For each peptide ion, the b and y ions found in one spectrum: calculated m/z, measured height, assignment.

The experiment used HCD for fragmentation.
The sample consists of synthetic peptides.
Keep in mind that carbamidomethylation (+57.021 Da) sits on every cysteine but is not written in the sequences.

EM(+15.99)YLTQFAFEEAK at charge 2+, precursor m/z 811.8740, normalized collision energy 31
147.11:118 y1
218.15:290 y2
277.09:960 b2
347.19:197 y3
440.15:553 b3
476.24:355 y4
553.23:79 b4
623.30:408 y5
654.28:26 b5
694.34:460 y6
782.34:13 b6
841.41:566 y7
969.47:329 y8
1000.44:13 b8
1070.52:1000 y9
1183.60:316 y10
1346.66:395 y11

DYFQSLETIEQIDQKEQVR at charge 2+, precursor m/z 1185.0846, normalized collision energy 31
175.12:250 y1
274.19:107 y2
279.10:571 b2
402.25:286 y3
426.17:393 b3
531.29:428 y4
554.22:214 b4
641.26:428 b5
659.38:286 y5
743.90:71 y12^2
754.34:179 b6
787.44:821 y6
808.42:107 y13^2
864.96:179 y14^2
883.38:179 b7
902.47:714 y7
908.48:357 y15^2
972.51:250 y16^2
984.43:143 b8
1015.55:428 y8
1046.04:286 y17^2
1097.52:36 b9
1127.57:179 y18^2
1143.61:571 y9
1226.56:36 b10
1272.65:1000 y10
1385.74:393 y11
1486.79:500 y12
1615.83:286 y13
1728.91:71 y14
1815.94:71 y15

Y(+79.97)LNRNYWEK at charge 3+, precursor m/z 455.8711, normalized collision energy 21
147.11:80 y1
276.16:60 y2
313.15:60 y4^2
314.14:40 b4^2
357.12:140 b2
371.16:30 b5^2
448.22:90 y6^2
452.69:30 b6^2
462.23:370 y3
505.25:1000 y7^2
561.79:140 y8^2
625.30:90 y4
627.27:50 b4
739.34:70 y5
741.31:160 b5
904.37:40 b6

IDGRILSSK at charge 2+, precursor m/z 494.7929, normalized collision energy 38
147.11:770 y1
229.12:120 b2
234.14:350 y2
321.18:250 y3
380.74:550 y7^2
434.26:80 y4
438.25:80 y8^2
442.24:310 b4
555.32:220 b5
668.41:180 b6
755.44:180 b7
760.47:470 y7
842.47:140 b8
875.49:1000 y8

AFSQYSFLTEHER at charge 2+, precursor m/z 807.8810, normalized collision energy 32
175.12:170 y1
219.11:360 b2
304.16:70 y2
441.22:240 y3
570.26:170 y4
591.28:70 y9^2
671.31:390 y5
698.83:50 y11^2
784.39:340 y6
931.46:410 y7
1018.50:1000 y8
1181.56:760 y9
1396.65:250 y11

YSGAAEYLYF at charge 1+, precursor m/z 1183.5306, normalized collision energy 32
166.09:20 y1
251.10:130 b2
308.12:220 b3
329.15:530 y2
379.16:360 b4
442.23:60 y3
450.20:340 b5
579.24:1000 b6
605.30:120 y4
742.30:410 b7
855.39:180 b8
1018.45:30 b9

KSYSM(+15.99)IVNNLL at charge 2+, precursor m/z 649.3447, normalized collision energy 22
132.10:50 y1
245.19:140 y2
359.23:20 y3
379.20:20 b3
413.21:30 b7^2
466.23:10 b4
470.23:60 b8^2
473.27:80 y4
527.26:1000 b9^2
572.34:30 y5
583.80:970 b10^2
613.27:40 b5
685.42:10 y6
726.35:130 b6
825.42:270 b7
939.46:130 b8
1053.50:610 b9
1166.59:60 b10

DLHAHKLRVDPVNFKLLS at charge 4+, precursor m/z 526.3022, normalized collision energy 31
106.05:160 y1
110.07:60 immonium H
219.13:50 y2
229.12:30 b2
287.64:20 b5^2
304.19:20 y5^2
351.69:30 b6^2
357.55:60 b9^3
361.22:10 y6^2
366.18:110 b3
395.89:1000 b10^3
410.75:40 y7^2
428.24:530 b11^3
437.21:60 b4
459.28:20 y8^2
460.31:110 y4
461.26:50 b12^3
486.28:50 b8^2
499.28:40 b13^3
535.81:50 b9^2
548.30:10 b14^3
574.27:30 b5
579.68:20 y15^3
593.33:510 b10^2
607.38:130 y5
625.36:50 y16^3
628.69:130 b16^3
641.85:670 b11^2
666.39:50 b17^3
691.39:190 b12^2
721.42:260 y6
748.41:100 b13^2
820.49:20 y7
821.94:90 b14^2
885.99:30 b15^2
917.55:50 y8
1185.65:10 b10

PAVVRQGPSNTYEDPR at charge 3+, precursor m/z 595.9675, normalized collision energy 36
169.10:130 b2
175.12:100 y1
268.17:60 b3
272.17:1000 y2
503.78:30 b10^2
523.34:20 b5
554.30:20 b11^2
651.39:10 b6
679.30:30 y5
708.42:30 b7
780.35:20 y6
809.40:30 y14^2
844.92:40 y15^2
892.50:20 b9
981.43:10 y8
1006.54:30 b10

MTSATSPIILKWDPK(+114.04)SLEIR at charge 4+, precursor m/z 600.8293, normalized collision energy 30
175.12:100 y1
233.10:290 b2
288.20:80 y2
320.13:30 b3
417.25:100 y3
478.78:1000 y7^2
530.33:110 y4
572.33:30 b11^2
595.32:80 b15^3
608.02:300 y14^3
617.36:440 y5
629.33:40 y9^2
637.04:70 y15^3
693.38:210 y10^2
749.92:370 y11^2
771.41:70 b14^2
806.46:500 y12^2
859.50:50 y6
863.01:150 y13^2
911.53:680 y14^2
955.05:200 y15^2
956.55:270 y7
1005.57:130 y16^2
1041.09:50 y17^2
1071.58:100 y8
1257.66:130 y9

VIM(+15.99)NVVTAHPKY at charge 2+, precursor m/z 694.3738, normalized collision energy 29
213.16:400 b2
310.18:90 y2
360.20:380 b3
407.23:730 y3
408.22:80 y7^2
474.24:280 b4
544.29:210 y4
573.31:290 b5
588.30:550 y10^2
603.84:10 b11^2
615.32:130 y5
644.84:200 y11^2
672.37:50 b6
716.37:480 y6
773.42:20 b7
815.44:1000 y7
844.46:30 b8
914.51:210 y8
981.52:100 b9
1028.55:510 y9
1175.59:340 y10